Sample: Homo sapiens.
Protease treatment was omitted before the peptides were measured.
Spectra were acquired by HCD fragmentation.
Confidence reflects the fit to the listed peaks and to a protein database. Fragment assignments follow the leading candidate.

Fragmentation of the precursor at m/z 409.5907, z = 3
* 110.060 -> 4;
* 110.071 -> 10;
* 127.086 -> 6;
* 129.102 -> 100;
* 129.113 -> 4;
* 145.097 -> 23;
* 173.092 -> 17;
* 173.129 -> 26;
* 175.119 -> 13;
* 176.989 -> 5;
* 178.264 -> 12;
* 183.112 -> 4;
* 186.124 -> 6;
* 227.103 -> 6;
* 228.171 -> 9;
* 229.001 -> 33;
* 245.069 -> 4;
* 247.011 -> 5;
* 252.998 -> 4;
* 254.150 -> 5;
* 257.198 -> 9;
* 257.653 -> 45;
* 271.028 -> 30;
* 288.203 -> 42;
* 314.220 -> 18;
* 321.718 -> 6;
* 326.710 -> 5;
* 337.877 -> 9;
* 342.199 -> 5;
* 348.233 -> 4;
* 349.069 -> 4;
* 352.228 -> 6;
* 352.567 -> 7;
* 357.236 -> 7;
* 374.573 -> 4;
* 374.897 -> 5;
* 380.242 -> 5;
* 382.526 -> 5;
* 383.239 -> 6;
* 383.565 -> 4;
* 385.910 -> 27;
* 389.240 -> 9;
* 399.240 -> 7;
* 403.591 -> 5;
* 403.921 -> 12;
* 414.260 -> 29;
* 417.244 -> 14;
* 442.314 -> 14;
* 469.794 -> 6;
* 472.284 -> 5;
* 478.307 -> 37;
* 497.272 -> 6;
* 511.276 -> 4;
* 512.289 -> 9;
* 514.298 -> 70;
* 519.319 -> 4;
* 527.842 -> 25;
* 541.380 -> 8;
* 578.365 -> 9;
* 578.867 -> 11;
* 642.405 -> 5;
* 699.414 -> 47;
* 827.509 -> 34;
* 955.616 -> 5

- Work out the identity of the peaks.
  175.119: y1+ +R | 288.203: y2+ +L | 417.244: y3+ +E | 514.298: y4+ +P | 257.653: y4++ | 699.414: y6+ +GK | 827.509: y7+ +K | 414.260: y7++ | 955.616: y8+ +K | 478.307: y8++ | 527.842: y9++ +V | 352.228: y9+++ | 578.365: y10++ +T | 385.910: y10+++ | 173.092: b2+ +AT | 357.236: b7++ | 399.240: y3-H2O+ | 497.272: y4-NH3+ | 469.794: y8-NH3++ | 254.150: b3-H2O+ | 348.233: b7-H2O++ | 145.097: a2+ | 403.591: prec-H2O+++ | 403.921: prec-NH3+++ | 186.124: internal-KG | 227.103: internal-PE | 228.171: internal-VK | 257.198: internal-KK | 314.220: internal-KKG | 442.314: internal-KKGK | 129.113: R immonium | 578.867: y10++ M+1

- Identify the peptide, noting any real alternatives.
  * ATVKKGKPELR (confidence 99%)